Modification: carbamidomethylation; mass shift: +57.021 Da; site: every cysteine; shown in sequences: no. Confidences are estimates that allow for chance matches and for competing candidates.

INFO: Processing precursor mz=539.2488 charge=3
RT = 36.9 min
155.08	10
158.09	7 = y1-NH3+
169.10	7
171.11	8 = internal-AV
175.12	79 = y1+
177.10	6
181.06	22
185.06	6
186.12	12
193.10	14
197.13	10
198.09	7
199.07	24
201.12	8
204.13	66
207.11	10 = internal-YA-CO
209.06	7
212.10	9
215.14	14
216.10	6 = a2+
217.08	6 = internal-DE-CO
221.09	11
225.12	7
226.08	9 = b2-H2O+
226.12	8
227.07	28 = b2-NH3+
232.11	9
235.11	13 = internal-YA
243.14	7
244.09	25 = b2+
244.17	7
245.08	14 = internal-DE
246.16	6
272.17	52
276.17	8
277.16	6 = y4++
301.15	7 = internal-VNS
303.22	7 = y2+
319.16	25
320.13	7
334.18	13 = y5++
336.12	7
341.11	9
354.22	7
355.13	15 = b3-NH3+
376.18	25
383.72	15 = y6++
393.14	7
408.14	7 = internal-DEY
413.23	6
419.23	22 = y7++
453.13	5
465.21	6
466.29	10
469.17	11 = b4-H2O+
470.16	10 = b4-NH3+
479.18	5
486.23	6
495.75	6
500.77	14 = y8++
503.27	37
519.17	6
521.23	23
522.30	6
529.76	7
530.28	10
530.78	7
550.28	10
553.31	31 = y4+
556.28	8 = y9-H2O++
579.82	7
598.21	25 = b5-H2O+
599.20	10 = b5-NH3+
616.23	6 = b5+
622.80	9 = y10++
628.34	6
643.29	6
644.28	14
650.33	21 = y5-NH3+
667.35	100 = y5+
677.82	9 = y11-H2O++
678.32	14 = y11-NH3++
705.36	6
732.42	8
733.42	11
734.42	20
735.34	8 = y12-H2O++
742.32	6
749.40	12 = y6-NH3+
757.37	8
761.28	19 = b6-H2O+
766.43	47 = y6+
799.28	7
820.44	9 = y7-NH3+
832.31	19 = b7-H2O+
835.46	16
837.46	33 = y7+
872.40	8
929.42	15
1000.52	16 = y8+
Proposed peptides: {"QDQDEYAVNSYKR": 0.99}
Modified residues: none
Formula: C68H102N20O26
Precursor mass error: -1.8 ppm
Bond coverage: 9 of 12
Neutral mass: 1614.725 Da

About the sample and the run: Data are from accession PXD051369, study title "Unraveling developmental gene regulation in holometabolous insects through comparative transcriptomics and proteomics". The sample was taken from Bombyx mori. The protease here was trypsin. Peptides were fragmented with HCD and the spectra were recorded on Orbitrap Exploris 480.